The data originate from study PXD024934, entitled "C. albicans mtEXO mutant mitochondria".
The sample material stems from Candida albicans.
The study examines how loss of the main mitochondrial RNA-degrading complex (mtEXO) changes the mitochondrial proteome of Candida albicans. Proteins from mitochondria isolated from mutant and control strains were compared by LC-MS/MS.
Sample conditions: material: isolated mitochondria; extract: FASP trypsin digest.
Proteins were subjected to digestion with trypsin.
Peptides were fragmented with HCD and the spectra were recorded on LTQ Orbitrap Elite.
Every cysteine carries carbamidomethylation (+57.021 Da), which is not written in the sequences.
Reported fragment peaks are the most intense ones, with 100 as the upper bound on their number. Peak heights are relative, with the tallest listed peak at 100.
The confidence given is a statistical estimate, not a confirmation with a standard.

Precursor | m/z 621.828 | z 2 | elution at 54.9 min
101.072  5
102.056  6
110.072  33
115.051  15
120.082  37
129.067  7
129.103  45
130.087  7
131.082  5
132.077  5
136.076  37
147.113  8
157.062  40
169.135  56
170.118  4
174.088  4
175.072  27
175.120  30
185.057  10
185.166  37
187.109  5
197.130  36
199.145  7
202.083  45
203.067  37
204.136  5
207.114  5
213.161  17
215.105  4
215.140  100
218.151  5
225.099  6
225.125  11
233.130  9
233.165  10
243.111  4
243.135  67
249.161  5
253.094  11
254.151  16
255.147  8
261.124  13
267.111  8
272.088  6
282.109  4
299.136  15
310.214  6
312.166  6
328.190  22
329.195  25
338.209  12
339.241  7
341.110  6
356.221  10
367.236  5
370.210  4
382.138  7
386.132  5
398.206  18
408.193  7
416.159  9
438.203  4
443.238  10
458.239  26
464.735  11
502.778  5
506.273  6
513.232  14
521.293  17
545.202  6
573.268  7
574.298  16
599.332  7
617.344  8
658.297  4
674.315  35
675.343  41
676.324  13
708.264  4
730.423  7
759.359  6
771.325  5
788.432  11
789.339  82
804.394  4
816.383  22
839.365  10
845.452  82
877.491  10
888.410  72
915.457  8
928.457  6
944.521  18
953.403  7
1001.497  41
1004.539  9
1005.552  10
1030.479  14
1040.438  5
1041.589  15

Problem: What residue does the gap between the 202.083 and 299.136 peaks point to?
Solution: The gap comes to 97.053. The residue that fits is proline (P), residue mass 97.053.

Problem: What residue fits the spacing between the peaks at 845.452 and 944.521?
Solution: Observed difference: 99.069. Matching residue: valine (V). Residue mass: 99.068.

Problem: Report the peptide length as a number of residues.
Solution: The peptide has 12 residues.

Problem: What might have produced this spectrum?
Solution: {"SNPVGITGNIDR": "near certain"}

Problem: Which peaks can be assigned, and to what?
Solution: 174.088 a2+, 175.120 y1+, 185.057 b2-NH3+, 202.083 b2+, 282.109 b3-NH3+, 299.136 b3+, 370.210 a4+, 398.206 b4+, 438.203 b5-NH3+, 521.293 y10++, 574.298 y5+, 675.343 y6+, 788.432 y7+, 845.452 y8+, 944.521 y9+